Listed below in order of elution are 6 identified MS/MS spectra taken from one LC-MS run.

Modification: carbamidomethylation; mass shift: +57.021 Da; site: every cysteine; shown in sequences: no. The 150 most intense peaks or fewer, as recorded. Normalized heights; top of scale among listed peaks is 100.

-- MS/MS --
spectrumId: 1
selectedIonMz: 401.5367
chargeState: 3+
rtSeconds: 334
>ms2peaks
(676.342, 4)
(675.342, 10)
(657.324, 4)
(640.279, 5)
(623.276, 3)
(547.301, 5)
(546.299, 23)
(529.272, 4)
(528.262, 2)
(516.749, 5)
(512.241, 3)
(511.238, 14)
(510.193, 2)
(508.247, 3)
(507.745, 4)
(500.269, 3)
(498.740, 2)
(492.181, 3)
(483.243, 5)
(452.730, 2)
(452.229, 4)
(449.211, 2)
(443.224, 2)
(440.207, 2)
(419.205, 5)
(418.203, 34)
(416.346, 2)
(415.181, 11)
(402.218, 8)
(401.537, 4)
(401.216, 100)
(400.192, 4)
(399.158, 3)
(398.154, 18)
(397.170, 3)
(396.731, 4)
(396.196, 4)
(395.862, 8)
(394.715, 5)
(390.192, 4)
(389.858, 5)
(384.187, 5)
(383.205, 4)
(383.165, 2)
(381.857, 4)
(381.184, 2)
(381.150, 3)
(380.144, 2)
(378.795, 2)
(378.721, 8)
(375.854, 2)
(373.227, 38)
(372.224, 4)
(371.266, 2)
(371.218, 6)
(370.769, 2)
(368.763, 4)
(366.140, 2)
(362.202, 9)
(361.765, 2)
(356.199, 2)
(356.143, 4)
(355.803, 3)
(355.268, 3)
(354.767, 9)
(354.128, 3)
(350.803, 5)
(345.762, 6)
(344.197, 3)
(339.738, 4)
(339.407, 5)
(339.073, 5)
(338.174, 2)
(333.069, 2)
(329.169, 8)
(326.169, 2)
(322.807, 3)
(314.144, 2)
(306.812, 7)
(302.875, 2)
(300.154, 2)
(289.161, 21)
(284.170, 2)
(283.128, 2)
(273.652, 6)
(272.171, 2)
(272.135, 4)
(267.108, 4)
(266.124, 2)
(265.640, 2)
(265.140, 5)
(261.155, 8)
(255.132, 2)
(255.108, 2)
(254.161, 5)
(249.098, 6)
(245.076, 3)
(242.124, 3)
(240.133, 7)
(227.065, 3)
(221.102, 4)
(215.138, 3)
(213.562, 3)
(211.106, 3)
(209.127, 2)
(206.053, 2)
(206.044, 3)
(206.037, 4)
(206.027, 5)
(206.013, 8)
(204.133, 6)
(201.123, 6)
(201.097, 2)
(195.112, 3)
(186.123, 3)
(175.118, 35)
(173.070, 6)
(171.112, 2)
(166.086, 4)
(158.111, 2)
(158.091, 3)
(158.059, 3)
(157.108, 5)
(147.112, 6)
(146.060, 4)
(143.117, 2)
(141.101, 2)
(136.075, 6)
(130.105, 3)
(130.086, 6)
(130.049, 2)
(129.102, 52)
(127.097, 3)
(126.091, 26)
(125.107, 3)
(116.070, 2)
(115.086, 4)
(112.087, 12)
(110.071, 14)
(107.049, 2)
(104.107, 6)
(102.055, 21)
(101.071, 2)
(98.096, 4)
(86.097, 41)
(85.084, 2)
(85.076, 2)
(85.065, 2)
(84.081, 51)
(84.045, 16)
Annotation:
immonium E-H2O: 84.045
immonium K-NH3: 84.081
immonium K-NH3 isotope: 85.084
immonium L/I: 86.097
immonium E: 102.055
immonium R-NH3: 112.087
a1: 143.117
y1-H2O: 157.108
y1-NH3: 158.091
b1: 171.112
y1: 175.118
y4-NH3²⁺: 265.140
y4-NH3²⁺ isotope: 265.640
y2-NH3: 272.135
y4²⁺: 273.652
b2-NH3: 283.128
y2: 289.161
b2: 300.154
y5-H2O²⁺: 329.169
y5²⁺: 338.174
y6²⁺: 394.715
precursor-NH3³⁺: 395.862
precursor-NH3³⁺ isotope: 396.196
b3-H2O: 397.170
b3-NH3: 398.154
b3-NH3 isotope: 399.158
y3-H2O: 400.192
precursor³⁺: 401.537
b3: 415.181
y3: 418.203
y3 isotope: 419.205
y7-H2O²⁺: 443.224
b7-NH3²⁺: 449.211
y7²⁺: 452.229
y7²⁺ isotope: 452.730
a4: 500.269
y8-H2O²⁺: 507.745
y8-H2O²⁺ isotope: 508.247
b4-NH3: 511.238
b4-NH3 isotope: 512.241
y8²⁺: 516.749
b4: 528.262
y4-NH3: 529.272
y4: 546.299
y4 isotope: 547.301
b5-NH3: 640.279
y5-H2O: 657.324
y5: 675.342
y5 isotope: 676.342
Top hit: (+42.01)-KEDIEKENR
Reliability: 95%
Modifications: acetylation on the N-terminus | Formula: C49H83N15O20 | Calculated monoisotopic mass: 1201.5939 Da | Precursor mass error: -4.7 ppm | Intensity explained: 43% | Protein: Troponin I, cardiac muscle (Tnni3, P48787)

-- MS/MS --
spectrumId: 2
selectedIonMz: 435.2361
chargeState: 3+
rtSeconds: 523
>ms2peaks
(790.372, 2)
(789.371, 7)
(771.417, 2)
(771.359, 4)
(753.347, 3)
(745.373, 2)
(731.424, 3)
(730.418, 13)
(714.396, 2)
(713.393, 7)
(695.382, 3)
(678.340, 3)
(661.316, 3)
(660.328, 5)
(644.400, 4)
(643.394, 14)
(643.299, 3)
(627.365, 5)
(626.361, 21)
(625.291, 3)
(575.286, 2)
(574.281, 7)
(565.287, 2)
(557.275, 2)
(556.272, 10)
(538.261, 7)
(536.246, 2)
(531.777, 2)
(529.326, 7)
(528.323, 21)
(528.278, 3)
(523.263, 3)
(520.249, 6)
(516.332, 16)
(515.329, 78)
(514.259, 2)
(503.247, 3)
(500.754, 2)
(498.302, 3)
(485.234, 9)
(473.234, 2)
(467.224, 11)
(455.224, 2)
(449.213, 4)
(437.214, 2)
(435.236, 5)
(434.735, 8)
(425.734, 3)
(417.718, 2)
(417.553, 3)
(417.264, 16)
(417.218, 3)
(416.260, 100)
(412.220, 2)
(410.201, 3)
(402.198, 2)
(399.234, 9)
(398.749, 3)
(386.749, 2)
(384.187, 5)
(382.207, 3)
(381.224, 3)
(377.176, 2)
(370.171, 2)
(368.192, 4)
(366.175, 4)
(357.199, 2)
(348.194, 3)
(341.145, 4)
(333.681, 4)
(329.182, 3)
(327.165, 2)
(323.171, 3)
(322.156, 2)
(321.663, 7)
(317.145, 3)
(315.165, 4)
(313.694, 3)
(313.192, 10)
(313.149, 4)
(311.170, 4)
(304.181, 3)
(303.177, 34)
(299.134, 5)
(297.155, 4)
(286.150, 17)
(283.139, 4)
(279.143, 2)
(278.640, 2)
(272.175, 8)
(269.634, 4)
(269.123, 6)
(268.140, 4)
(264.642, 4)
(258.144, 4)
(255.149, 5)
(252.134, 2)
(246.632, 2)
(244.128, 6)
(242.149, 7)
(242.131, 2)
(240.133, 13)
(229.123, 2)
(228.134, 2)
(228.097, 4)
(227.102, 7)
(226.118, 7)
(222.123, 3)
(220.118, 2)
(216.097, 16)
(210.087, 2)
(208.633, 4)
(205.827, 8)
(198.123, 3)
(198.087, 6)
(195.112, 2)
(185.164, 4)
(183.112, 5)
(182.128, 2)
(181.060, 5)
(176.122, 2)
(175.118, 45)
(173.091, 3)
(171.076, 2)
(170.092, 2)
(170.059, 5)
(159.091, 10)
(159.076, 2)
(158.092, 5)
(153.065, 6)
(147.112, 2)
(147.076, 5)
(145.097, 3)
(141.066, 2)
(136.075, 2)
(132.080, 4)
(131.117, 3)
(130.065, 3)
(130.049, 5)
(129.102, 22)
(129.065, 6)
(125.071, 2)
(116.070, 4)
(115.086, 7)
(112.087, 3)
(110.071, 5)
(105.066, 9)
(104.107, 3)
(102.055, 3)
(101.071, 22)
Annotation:
immonium Q: 101.071
a1: 102.055
immonium R-NH3: 112.087
internal AS-H2O: 141.066
internal TA-CO: 145.097
y1-NH3: 158.092
internal AS: 159.076
internal TA: 173.091
y1: 175.118
y1 isotope: 176.122
internal SQ-H2O: 198.087
y3²⁺: 208.633
internal SQ: 216.097
internal QV: 228.134
b2-H2O: 240.133
internal LQ: 242.149
b2: 258.144
b6-H2O²⁺: 278.640
y2-NH3: 286.150
b3-H2O: 297.155
y2: 303.177
y2 isotope: 304.181
b3: 315.165
internal GSTA: 317.145
b7-H2O²⁺: 322.156
y6-NH3²⁺: 357.199
b4-H2O: 384.187
y3-NH3: 399.234
b4: 402.198
y3: 416.260
y3 isotope: 417.264
precursor³⁺: 435.236
b5-H2O: 485.234
y4-NH3: 498.302
b5: 503.247
y4: 515.329
y4 isotope: 516.332
b6-H2O: 556.272
b6-H2O isotope: 557.275
b6: 574.281
b6 isotope: 575.286
y5-NH3: 626.361
y5-NH3 isotope: 627.365
b7-H2O: 643.299
b7: 661.316
y6-NH3: 713.393
y6-NH3 isotope: 714.396
y6: 730.418
y6 isotope: 731.424
b8-H2O: 771.359
b8: 789.371
b8 isotope: 790.372
Top hit: EKGSTASQVLQR
Reliability: 99%
Modifications: none | Formula: C53H94N18O20 | Calculated monoisotopic mass: 1302.6892 Da | Precursor mass error: -2.1 ppm | Intensity explained: 56% | Protein: Solute carrier family 25 member 3 (Slc25a3, Q8VEM8)

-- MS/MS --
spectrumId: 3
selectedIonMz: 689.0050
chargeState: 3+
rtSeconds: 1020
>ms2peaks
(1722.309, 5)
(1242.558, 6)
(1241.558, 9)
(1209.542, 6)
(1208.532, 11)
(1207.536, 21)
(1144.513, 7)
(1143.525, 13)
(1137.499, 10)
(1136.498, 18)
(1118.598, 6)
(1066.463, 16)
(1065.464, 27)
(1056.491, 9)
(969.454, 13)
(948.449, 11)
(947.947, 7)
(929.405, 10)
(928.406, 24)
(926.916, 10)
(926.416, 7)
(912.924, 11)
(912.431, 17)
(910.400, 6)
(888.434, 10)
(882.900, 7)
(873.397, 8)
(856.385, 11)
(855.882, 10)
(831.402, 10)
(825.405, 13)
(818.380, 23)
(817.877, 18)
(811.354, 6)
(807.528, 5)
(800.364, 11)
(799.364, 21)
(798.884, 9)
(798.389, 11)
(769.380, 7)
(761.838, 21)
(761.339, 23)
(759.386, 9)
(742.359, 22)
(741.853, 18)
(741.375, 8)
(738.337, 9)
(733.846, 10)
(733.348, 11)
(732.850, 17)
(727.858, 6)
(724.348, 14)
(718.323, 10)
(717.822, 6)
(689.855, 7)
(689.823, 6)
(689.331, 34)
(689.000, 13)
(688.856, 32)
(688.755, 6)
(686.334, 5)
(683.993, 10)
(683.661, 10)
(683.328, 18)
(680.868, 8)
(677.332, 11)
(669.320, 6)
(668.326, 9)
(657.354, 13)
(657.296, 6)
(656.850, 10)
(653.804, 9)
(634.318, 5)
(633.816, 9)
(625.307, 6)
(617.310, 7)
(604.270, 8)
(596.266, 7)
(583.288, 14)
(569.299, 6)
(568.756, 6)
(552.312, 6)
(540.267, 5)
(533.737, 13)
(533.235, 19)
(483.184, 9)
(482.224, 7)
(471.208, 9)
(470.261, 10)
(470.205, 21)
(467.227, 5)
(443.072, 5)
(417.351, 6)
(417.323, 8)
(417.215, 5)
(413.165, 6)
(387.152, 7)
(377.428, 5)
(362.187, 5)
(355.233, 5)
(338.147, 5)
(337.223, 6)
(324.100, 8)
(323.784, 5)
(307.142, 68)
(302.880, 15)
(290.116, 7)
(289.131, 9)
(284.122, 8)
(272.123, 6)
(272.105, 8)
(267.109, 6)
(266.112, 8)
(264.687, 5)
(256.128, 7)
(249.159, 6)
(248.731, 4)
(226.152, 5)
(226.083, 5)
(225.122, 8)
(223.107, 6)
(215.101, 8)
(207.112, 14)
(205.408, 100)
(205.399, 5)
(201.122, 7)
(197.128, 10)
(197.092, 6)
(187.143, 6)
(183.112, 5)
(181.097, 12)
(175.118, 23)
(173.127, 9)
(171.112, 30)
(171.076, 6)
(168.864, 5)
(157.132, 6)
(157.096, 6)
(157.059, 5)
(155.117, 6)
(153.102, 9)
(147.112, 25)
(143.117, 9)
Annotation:
a1: 143.117
y1: 147.112
b1: 171.112
internal TV-CO: 173.127
internal TV-H2O: 183.112
internal TV: 201.122
b2-NH3: 225.122
internal HE: 267.109
y2-H2O: 289.131
y2-NH3: 290.116
y2: 307.142
internal YC: 324.100
b3-H2O: 337.223
internal AHE: 338.147
b3: 355.233
y3: 470.205
b4: 470.261
y3 isotope: 471.208
internal HESE: 483.184
y8²⁺: 533.235
y8²⁺ isotope: 533.737
b5-NH3: 540.267
y9²⁺: 568.756
b11²⁺: 569.299
y4: 583.288
y10²⁺: 604.270
b12-NH3²⁺: 625.307
b12²⁺: 633.816
b12²⁺ isotope: 634.318
y11²⁺: 653.804
b13-H2O²⁺: 668.326
b13²⁺: 677.332
precursor-NH3³⁺: 683.328
precursor-NH3³⁺ isotope: 683.661
precursor-NH3³⁺ 2nd isotope: 683.993
precursor³⁺: 689.000
b14-H2O²⁺: 732.850
b14-H2O²⁺ isotope: 733.348
b14-H2O²⁺ 2nd isotope: 733.846
b7-H2O: 741.375
b14²⁺: 741.853
b7-NH3: 742.359
b7: 759.386
b15²⁺: 798.389
b15²⁺ isotope: 798.884
y6: 799.364
y6 isotope: 800.364
y15²⁺: 855.882
y15²⁺ isotope: 856.385
y7-H2O: 910.400
y16²⁺: 912.431
y7: 928.406
y7 isotope: 929.405
y17²⁺: 947.947
y17²⁺ isotope: 948.449
y8: 1065.464
y8 isotope: 1066.463
y9: 1136.498
y9 isotope: 1137.499
y10: 1207.536
y10 isotope: 1208.532
y10 2nd isotope: 1209.542
Top hit: (+42.01)-KALDSTTVAAHESEIYCK
Reliability: 90%
Modifications: acetylation on the N-terminus | Formula: C88H141N23O32S | Calculated monoisotopic mass: 2063.9834 Da | Precursor mass error: +4.7 ppm | Intensity explained: 49% | Protein: Cysteine and glycine-rich protein 3 (Csrp3, P50462)

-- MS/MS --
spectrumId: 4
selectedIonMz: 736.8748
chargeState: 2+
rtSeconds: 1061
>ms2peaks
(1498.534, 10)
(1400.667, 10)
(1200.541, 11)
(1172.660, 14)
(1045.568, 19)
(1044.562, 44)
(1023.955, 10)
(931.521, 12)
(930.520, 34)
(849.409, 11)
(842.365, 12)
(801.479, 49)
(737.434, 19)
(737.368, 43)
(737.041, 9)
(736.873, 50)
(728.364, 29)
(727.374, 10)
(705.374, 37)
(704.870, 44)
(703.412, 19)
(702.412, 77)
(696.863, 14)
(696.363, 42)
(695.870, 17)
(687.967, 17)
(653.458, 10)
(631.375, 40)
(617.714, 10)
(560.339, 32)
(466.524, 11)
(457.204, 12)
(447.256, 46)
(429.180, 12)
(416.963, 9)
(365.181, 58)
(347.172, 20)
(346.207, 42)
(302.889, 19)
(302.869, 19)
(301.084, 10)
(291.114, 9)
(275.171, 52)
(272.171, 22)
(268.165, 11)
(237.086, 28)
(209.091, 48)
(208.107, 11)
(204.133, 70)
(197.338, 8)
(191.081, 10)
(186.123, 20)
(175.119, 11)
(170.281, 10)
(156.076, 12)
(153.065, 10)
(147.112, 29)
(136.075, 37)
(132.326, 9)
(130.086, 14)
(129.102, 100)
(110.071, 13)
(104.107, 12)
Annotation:
y1-H2O: 129.102
y1-NH3: 130.086
y1: 147.112
y2-H2O: 186.123
y2: 204.133
y3: 275.171
y4: 346.207
b3-CH4SO: 365.181
b3: 429.180
y5: 447.256
b8²⁺: 457.204
y6: 560.339
y7: 631.375
y8: 702.412
y8 isotope: 703.412
precursor-CH4SO²⁺: 704.870
precursor-CH4SO²⁺ isotope: 705.374
precursor-NH3²⁺: 728.364
precursor²⁺: 736.873
y9: 801.479
b7: 842.365
b8-CH4SO: 849.409
y10: 930.520
y10 isotope: 931.521
y11: 1044.562
y11 isotope: 1045.568
Top hit: (-17.03)-QM(+15.99)K(+42.01)NEVAALTAAGK
Reliability: 99%
Modifications: cyclisation to pyroglutamate on the N-terminus, oxidation on M2 and acetylation on K3 | Formula: C62H105N17O22S | Calculated monoisotopic mass: 1471.7341 Da | Precursor mass error: +0.7 ppm | Intensity explained: 62% | Protein: ATP synthase F(1) complex subunit gamma, mitochondrial (Atp5f1c, Q91VR2)

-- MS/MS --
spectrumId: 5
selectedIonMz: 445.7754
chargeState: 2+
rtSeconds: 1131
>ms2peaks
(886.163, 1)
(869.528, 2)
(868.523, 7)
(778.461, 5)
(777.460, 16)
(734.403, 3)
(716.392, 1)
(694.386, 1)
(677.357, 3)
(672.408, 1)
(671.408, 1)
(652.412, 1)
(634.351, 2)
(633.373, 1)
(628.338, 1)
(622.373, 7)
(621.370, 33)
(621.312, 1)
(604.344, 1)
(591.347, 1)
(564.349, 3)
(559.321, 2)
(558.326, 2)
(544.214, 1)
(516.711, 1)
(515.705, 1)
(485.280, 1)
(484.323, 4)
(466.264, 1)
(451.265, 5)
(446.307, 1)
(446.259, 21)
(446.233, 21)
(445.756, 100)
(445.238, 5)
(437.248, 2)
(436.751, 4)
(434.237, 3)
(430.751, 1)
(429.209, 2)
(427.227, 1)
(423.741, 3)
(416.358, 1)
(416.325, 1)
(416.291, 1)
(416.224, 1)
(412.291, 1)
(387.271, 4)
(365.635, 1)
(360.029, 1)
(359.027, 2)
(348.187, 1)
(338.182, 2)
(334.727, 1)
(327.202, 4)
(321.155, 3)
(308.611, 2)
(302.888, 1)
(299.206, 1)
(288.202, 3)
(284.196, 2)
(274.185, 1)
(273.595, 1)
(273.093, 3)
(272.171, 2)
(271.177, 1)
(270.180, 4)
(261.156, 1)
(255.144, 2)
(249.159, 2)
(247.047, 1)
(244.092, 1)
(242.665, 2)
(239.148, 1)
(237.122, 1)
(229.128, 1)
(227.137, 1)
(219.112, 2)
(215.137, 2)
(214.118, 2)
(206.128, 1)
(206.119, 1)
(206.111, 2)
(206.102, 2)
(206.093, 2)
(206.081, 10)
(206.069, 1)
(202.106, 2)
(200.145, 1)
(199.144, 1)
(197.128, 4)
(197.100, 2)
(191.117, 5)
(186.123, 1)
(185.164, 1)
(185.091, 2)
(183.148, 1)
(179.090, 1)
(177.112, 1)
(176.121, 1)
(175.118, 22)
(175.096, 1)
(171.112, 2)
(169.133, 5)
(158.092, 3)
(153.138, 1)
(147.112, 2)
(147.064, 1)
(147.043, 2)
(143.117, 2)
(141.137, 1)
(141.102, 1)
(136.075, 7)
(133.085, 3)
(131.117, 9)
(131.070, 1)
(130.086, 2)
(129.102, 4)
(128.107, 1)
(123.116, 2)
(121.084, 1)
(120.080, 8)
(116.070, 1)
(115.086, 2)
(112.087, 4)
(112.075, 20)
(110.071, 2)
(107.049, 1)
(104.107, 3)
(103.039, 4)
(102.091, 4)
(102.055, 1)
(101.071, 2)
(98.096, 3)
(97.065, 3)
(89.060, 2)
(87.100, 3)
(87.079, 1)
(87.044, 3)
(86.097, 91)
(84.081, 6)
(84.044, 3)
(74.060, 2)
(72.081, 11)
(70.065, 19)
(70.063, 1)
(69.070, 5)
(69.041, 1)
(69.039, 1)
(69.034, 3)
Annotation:
immonium V: 72.081
immonium L/I: 86.097
immonium L/I isotope: 87.100
immonium R-NH3: 112.087
immonium Y: 136.075
a1: 143.117
y1-NH3: 158.092
internal GL: 171.112
y1: 175.118
y1 isotope: 176.121
b2: 270.180
internal GLL: 284.196
a3: 299.206
y2-NH3: 321.155
b3: 327.202
y2: 338.182
y3-NH3: 434.237
y3: 451.265
y4: 564.349
y5-NH3: 604.344
y5: 621.370
y5 isotope: 622.373
Top hit: K(+42.01)VGLLYR
Reliability: 95%
Modifications: acetylation on K1 | Formula: C42H71N11O10 | Calculated monoisotopic mass: 889.5385 Da | Precursor mass error: -2.6 ppm | Intensity explained: 32% | Protein: P2X purinoceptor 5 (P2rx5, Q91VE2)

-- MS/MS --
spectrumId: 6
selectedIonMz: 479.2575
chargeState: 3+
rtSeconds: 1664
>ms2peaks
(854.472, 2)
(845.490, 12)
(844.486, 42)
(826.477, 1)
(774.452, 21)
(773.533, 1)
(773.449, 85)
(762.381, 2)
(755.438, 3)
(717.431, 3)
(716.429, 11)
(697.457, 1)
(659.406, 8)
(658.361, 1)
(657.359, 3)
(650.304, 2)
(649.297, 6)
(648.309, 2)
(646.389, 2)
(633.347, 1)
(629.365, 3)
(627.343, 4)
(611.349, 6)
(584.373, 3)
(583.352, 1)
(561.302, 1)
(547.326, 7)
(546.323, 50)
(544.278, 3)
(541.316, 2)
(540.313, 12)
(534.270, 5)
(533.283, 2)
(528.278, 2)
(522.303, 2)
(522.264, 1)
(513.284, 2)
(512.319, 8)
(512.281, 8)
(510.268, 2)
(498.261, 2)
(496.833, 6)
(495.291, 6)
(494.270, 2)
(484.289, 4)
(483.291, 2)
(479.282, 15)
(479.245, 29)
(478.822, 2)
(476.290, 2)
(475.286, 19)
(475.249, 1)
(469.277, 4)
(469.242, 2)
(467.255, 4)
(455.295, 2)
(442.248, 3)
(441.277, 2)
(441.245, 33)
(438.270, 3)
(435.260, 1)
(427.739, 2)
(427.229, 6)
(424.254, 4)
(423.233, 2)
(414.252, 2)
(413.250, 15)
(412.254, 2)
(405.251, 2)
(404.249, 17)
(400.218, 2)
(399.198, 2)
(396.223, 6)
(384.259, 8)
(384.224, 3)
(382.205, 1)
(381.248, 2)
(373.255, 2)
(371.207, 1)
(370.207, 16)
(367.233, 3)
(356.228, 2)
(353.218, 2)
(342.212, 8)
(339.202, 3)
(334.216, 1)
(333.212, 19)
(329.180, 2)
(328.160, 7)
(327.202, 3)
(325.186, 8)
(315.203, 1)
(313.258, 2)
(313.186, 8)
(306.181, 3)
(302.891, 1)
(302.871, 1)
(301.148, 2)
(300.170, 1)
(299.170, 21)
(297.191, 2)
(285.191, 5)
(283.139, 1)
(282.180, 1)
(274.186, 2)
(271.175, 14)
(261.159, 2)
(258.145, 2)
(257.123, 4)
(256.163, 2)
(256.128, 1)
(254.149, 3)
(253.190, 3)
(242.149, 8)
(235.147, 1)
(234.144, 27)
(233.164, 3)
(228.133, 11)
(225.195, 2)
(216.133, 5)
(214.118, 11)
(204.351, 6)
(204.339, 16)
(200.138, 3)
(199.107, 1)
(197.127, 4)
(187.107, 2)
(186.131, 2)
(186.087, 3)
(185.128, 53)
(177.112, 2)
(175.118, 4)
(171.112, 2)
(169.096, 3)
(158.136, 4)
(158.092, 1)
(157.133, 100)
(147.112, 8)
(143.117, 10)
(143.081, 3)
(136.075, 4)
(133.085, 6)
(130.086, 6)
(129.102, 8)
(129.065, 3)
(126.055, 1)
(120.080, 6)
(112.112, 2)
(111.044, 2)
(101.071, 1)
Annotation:
a1: 101.071
immonium F: 120.080
y1-H2O: 129.102
y1-NH3: 130.086
y1: 147.112
a2: 158.092
b2: 186.087
y2-H2O: 216.133
y2: 234.144
y2 isotope: 235.147
a3: 271.175
b3: 299.170
a4: 342.212
b4: 370.207
b4 isotope: 371.207
a5: 455.295
b5: 483.291
a6: 583.352
b6: 611.349
Top hit: QGLAIQIM(+15.99)PSFSK
Reliability: 90%
Modifications: oxidation on M8 | Formula: C64H106N16O19S | Calculated monoisotopic mass: 1434.7541 Da | Precursor mass error: -2.4 ppm | Intensity explained: 13% | Protein: Fancg protein (Fancg, Q80X51)

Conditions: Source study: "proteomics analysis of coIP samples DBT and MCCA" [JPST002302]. The sample comes from Mus musculus. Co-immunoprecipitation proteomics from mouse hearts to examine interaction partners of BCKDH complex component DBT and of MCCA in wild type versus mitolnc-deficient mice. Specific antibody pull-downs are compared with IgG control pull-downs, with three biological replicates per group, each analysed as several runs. The sample: genotype: wild type; treatment: anti-MCCA antibody pull-down. Enzyme used for proteolysis: trypsin. MS/MS on Q Exactive, fragmentation by HCD.